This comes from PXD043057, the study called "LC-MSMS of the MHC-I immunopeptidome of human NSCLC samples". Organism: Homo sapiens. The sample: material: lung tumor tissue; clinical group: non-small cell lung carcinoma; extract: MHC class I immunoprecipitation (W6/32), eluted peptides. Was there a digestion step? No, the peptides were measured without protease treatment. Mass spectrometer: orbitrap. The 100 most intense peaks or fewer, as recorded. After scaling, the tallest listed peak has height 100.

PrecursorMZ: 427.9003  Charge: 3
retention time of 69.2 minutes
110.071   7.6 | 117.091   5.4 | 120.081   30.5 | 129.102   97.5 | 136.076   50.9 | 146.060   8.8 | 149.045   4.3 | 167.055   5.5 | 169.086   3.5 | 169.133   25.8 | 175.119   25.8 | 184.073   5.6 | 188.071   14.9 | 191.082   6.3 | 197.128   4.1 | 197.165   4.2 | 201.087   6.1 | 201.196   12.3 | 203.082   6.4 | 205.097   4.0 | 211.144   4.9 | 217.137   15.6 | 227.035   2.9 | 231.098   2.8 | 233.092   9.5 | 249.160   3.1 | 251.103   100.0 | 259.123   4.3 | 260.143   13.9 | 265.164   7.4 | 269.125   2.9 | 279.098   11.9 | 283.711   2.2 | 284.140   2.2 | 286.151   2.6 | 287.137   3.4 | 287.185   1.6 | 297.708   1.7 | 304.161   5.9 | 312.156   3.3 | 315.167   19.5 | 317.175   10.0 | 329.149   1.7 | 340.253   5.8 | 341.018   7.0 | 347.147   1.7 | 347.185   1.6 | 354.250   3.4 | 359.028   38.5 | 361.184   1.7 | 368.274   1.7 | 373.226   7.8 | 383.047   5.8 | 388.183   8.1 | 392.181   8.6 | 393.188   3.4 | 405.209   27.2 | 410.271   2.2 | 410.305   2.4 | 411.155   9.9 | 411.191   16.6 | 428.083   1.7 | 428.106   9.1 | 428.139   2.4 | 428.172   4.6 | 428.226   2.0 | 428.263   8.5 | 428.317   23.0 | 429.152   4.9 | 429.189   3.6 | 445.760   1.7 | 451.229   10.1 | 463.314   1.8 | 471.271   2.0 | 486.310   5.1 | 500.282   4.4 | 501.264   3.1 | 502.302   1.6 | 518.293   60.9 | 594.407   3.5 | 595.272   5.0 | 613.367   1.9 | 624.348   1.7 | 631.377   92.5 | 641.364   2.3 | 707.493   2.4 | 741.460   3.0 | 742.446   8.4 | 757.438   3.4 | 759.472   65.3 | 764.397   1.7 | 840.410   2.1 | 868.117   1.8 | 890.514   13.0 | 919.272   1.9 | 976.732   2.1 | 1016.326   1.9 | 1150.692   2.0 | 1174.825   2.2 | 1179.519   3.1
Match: DYLMKILTER
Estimated confidence: firm, 99%
Elemental formula: C57H96N14O17S
Intensity explained: 49%
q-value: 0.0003
Precursor neutral mass: 1280.679 Da
Order taken from the database: D1-Y2
Marked peaks: 136.076 imm. Y, 175.119 y1, 231.098 int TE, 251.103 a2, 260.143 int MK, 279.098 b2, 286.151 y2-H2O, 287.137 y2-NH3, 304.161 y2, 373.226 int LMK, 388.183 y3-NH3, 392.181 b3, 393.188 b3 isotope, 405.209 y3, 445.760 y7++, 486.310 int LMKI, 500.282 y4-H2O, 501.264 y4-NH3, 502.302 y8++, 518.293 y4, 613.367 y5-H2O, 631.377 y5, 741.460 y6-H2O, 742.446 y6-NH3, 759.472 y6, 764.397 b6, 890.514 y7